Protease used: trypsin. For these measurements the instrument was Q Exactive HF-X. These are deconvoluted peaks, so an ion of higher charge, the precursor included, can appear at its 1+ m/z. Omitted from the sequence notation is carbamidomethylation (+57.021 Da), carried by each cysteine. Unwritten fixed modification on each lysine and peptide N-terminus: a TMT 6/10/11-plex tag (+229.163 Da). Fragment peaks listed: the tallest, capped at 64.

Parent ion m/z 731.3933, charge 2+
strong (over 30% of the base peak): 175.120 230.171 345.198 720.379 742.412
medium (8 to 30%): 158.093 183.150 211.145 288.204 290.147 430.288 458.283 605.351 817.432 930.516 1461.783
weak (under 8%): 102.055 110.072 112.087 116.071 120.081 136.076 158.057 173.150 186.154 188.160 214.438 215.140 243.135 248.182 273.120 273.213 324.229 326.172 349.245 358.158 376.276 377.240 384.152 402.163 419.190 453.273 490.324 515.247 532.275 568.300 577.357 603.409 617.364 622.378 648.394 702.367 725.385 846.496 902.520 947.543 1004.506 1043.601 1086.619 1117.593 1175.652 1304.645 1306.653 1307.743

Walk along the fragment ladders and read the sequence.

With a charge of 2+, the precursor at m/z 731.3933 amounts to 1460.772 Da as a neutral molecule.

y series read C-terminus first; origin at water plus a proton (19.018):
y1 175.120: +156.102 = R
y2 290.147: +115.027 = D
y3 419.190: +129.043 = E
y4 532.275: +113.085 = L/I
y6 742.412: +210.137 = a gap that may be L/I + P (this step gives no order)
y8 1004.506: +262.094 = a gap that may be D + F, or M + M (this step gives no order)
y9 1117.593: +113.087 = L/I
Spacing between the final y ion and MH+: 344.19 = D with the terminal +229.16

b ladder (N-terminus first), start = proton (1.007):
b1 345.198: +344.191 = D with the terminal +229.16
b2 458.283: +113.085 = L/I
b3 605.351: +147.068 = F
b4 720.379: +115.028 = D
b5 817.432: +97.053 = P
b6 930.516: +113.084 = L/I
b7 1043.601: +113.085 = L/I
The whole peptide (MH+ - H2O) lies 400.17 above the last b ion, matching a gap, left open

Record: peptide DLFDPIIEDR, matched; mass 1460.771 Da, calculated. Note that the steps do not separate L from I.

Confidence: very strong, 99%
Assigned peaks: Imm-E = 102.055, Imm-R-NH3 = 112.087, Imm-F = 120.081, y1-NH3 = 158.093, y1 = 175.120, int(PI-CO) = 183.150, int(PI) = 211.145, int(IE-CO) = 215.140, tag ion = 230.171, int(IE) = 243.135, y2-NH3 = 273.120, y2 = 290.147, int(PII) = 324.229, int(DPI) = 326.172, b1 = 345.198, y3-NH3 = 402.163, y3 = 419.190, a2 = 430.288, int(PIIE) = 453.273, b2 = 458.283, y4-NH3 = 515.247, y4 = 532.275, int(PIIED) = 568.300, a3 = 577.357, b3 = 605.351, b4-H2O = 702.367, b4 = 720.379, y6-NH3 = 725.385, y6 = 742.412, b5 = 817.432, a6 = 902.520, b6 = 930.516, y8 = 1004.506, b7 = 1043.601, y9 = 1117.593, prec = 1461.783